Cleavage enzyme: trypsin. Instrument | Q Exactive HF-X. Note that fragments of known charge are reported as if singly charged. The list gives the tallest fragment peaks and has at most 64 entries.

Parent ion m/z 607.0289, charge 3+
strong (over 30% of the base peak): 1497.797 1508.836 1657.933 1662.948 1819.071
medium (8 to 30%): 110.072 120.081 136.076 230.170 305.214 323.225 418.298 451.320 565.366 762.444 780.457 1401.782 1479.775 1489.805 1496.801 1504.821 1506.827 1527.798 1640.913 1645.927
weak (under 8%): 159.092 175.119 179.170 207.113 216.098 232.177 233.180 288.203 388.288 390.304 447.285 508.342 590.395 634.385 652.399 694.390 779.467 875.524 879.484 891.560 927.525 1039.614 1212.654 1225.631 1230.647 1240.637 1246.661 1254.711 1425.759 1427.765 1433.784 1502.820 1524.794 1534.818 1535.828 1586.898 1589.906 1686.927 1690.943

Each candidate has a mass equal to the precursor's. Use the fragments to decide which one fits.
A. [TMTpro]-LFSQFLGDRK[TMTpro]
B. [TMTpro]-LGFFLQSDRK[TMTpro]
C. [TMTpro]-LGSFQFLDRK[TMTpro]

Candidate A. The number of matched b and y ions is 11 for A, 4 for B and 4 for C.

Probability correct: 0.99
Identified fragments: {"precursor": 1819.071, "Imm-F": 120.081, "y1": 451.320, "cleaved tag": 305.214, "y9": 1401.782, "b1": 418.298, "b4": 780.457, "b4-H2O": 762.444, "b2": 565.366, "y6": 1039.614, "b5": 927.525, "y8": 1254.711, "b8": 1212.654, "a1": 390.304, "b3": 652.399, "y4": 779.467, "y2-NH3": 590.395, "b3-H2O": 634.385, "y5-NH3": 875.524}